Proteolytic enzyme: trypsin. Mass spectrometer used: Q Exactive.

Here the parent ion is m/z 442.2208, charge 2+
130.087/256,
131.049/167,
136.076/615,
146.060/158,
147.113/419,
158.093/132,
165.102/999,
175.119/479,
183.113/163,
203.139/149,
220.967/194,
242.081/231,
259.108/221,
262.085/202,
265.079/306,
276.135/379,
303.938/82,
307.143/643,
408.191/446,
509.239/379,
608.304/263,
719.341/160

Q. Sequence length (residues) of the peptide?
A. Residues: 7.

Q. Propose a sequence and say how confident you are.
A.
#1 FQVTTC(cam)K 99%

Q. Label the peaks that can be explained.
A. y1 147.113 | y2 307.143 | y3 408.191 | y4 509.239 | y5 608.304 | b2 276.135 | y1-NH3 130.087 | y6-NH3 719.341 | b2-NH3 259.108 | int. TC(cam) 262.085

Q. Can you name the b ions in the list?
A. b2.

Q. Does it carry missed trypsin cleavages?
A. Missed cleavages: none.

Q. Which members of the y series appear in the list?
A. y1, y2, y3, y4 and y5.